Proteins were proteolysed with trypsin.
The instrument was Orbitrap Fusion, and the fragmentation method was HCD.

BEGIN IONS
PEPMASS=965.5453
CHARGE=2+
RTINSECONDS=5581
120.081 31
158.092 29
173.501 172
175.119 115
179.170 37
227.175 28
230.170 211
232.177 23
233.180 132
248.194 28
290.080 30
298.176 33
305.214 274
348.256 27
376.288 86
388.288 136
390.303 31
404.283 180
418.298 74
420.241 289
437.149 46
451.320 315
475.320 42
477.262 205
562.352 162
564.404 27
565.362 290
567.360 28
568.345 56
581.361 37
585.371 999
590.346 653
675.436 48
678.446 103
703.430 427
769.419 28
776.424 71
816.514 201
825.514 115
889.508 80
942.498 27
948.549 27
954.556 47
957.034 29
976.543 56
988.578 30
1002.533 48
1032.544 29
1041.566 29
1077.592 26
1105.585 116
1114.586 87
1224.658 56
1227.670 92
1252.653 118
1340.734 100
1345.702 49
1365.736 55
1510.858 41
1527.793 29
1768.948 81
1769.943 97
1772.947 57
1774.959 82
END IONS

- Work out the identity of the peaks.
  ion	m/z
b3	590.346
b4	703.430
y1	451.320
y2	565.362
b1	420.241
whole tag	305.214
b2	477.262
b5	816.514
a3	562.352
b8	1252.653
b7	1105.585
y4	825.514
y3	678.446
y7	1227.670
y6	1114.586
b6	976.543
a8	1224.658
b9	1365.736
a4	675.436
y5	954.556
C(+57.02)EF internal	437.149
y10	1510.858
immonium F	120.081
C(+57.02)E internal	290.080
parent-NH3²⁺	957.034
II internal	227.175
a6	948.549
a7	1077.592

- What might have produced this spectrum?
  1) (+304.21)-DGIILC(+57.02)EFINK(+304.21), fairly confident

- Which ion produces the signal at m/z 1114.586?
  It is y6 at m/z 1114.586: the last 6 residues (CEFINK), charge 1+.

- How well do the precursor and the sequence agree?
  Using the theoretical m/z of 965.5518, one obtains an error of -6.7 ppm.

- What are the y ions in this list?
  y1, y2, y3, y4, y5, y6, y7 and y10.